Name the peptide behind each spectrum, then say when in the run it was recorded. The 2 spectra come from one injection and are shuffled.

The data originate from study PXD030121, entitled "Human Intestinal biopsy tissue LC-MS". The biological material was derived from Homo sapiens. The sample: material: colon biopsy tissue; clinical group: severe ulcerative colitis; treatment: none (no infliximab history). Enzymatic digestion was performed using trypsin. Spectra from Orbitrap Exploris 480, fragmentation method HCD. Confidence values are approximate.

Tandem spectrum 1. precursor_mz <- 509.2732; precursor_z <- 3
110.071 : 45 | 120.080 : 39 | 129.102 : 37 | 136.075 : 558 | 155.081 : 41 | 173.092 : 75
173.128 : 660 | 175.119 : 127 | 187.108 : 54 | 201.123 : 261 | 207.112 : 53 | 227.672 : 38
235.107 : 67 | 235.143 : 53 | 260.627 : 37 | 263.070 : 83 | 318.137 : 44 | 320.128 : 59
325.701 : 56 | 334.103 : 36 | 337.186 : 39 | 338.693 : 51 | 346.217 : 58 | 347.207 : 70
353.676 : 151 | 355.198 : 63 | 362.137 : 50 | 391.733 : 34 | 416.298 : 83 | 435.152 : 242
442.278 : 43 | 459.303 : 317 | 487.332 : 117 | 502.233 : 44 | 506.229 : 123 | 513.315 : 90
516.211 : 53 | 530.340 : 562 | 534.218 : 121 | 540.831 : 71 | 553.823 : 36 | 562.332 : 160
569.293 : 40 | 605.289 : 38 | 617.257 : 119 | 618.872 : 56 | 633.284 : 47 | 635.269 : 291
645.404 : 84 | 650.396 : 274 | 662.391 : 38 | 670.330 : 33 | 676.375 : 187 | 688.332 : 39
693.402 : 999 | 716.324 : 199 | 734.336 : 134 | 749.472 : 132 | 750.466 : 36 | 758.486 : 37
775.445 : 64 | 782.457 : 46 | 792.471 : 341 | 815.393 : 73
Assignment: TVTAM[+15.9949]DVVYALK[+43.0058]R
Estimated confidence: 90%
Peak annotations:
110.071 : 45 [?] | 120.080 : 39 [?] | 129.102 : 37 [?] | 136.075 : 558 [Imm-Y] | 155.081 : 41 [internal-TA-H2O] | 173.092 : 75 [internal-TA]
173.128 : 660 [a2] | 175.119 : 127 [y1] | 187.108 : 54 [?] | 201.123 : 261 [b2] | 207.112 : 53 [internal-YA-CO] | 227.672 : 38 [?]
235.107 : 67 [internal-YA] | 235.143 : 53 [?] | 260.627 : 37 [?] | 263.070 : 83 [internal-M[+15.9949]D] | 318.137 : 44 [?] | 320.128 : 59 [internal-TAM[+15.9949]]
325.701 : 56 [?] | 334.103 : 36 [internal-AM[+15.9949]D] | 337.186 : 39 [?] | 338.693 : 51 [y5-NH3++] | 346.217 : 58 [y2] | 347.207 : 70 [y5++]
353.676 : 151 [?] | 355.198 : 63 [b4-H2O] | 362.137 : 50 [internal-M[+15.9949]DV] | 391.733 : 34 [?] | 416.298 : 83 [?] | 435.152 : 242 [internal-TAM[+15.9949]D]
442.278 : 43 [y3-NH3] | 459.303 : 317 [y3] | 487.332 : 117 [?] | 502.233 : 44 [b5-H2O] | 506.229 : 123 [?] | 513.315 : 90 [y4-NH3]
516.211 : 53 [?] | 530.340 : 562 [y4] | 534.218 : 121 [?] | 540.831 : 71 [?] | 553.823 : 36 [?] | 562.332 : 160 [?]
569.293 : 40 [?] | 605.289 : 38 [?] | 617.257 : 119 [b6-H2O] | 618.872 : 56 [?] | 633.284 : 47 [?] | 635.269 : 291 [b6]
645.404 : 84 [?] | 650.396 : 274 [?] | 662.391 : 38 [?] | 670.330 : 33 [?] | 676.375 : 187 [y5-NH3] | 688.332 : 39 [?]
693.402 : 999 [y5] | 716.324 : 199 [b7-H2O] | 734.336 : 134 [b7] | 749.472 : 132 [?] | 750.466 : 36 [?] | 758.486 : 37 [?]
775.445 : 64 [y6-NH3] | 782.457 : 46 [?] | 792.471 : 341 [y6] | 815.393 : 73 [b8-H2O]
Retention time: 63.5 min

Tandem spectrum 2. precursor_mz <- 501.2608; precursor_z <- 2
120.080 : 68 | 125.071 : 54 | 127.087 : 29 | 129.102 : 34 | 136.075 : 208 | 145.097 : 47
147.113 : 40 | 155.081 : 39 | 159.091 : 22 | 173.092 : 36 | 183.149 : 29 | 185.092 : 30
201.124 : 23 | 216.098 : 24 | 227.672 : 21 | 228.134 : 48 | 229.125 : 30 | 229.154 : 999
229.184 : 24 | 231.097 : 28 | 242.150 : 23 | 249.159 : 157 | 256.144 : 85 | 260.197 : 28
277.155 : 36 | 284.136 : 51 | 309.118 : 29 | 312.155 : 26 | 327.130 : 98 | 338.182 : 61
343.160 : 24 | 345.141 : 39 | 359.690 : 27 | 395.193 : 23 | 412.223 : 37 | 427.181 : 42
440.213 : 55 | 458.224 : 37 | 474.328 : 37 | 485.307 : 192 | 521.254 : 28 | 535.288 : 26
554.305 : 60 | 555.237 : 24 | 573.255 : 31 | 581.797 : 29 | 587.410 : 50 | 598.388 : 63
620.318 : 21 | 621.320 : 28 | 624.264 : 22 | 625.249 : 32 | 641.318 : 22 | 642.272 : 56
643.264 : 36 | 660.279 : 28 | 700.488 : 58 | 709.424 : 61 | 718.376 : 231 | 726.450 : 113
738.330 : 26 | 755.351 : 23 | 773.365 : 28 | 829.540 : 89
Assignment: ETNLDSLPL
Estimated confidence: 99%
Peak annotations:
120.080 : 68 [?] | 125.071 : 54 [?] | 127.087 : 29 [?] | 129.102 : 34 [?] | 136.075 : 208 [?] | 145.097 : 47 [?]
147.113 : 40 [?] | 155.081 : 39 [?] | 159.091 : 22 [?] | 173.092 : 36 [?] | 183.149 : 29 [?] | 185.092 : 30 [?]
201.124 : 23 [?] | 216.098 : 24 [?] | 227.672 : 21 [?] | 228.134 : 48 [?] | 229.125 : 30 [?] | 229.154 : 999 [y2]
229.184 : 24 [?] | 231.097 : 28 [b2] | 242.150 : 23 [?] | 249.159 : 157 [?] | 256.144 : 85 [?] | 260.197 : 28 [?]
277.155 : 36 [?] | 284.136 : 51 [?] | 309.118 : 29 [?] | 312.155 : 26 [?] | 327.130 : 98 [b3-H2O] | 338.182 : 61 [?]
343.160 : 24 [internal-NLD] | 345.141 : 39 [b3] | 359.690 : 27 [?] | 395.193 : 23 [?] | 412.223 : 37 [?] | 427.181 : 42 [?]
440.213 : 55 [b4-H2O] | 458.224 : 37 [b4] | 474.328 : 37 [?] | 485.307 : 192 [?] | 521.254 : 28 [?] | 535.288 : 26 [?]
554.305 : 60 [?] | 555.237 : 24 [b5-H2O] | 573.255 : 31 [b5] | 581.797 : 29 [?] | 587.410 : 50 [?] | 598.388 : 63 [?]
620.318 : 21 [?] | 621.320 : 28 [?] | 624.264 : 22 [?] | 625.249 : 32 [?] | 641.318 : 22 [?] | 642.272 : 56 [b6-H2O]
643.264 : 36 [?] | 660.279 : 28 [b6] | 700.488 : 58 [?] | 709.424 : 61 [?] | 718.376 : 231 [?] | 726.450 : 113 [?]
738.330 : 26 [?] | 755.351 : 23 [b7-H2O] | 773.365 : 28 [b7] | 829.540 : 89 [?]
Retention time: 68.1 min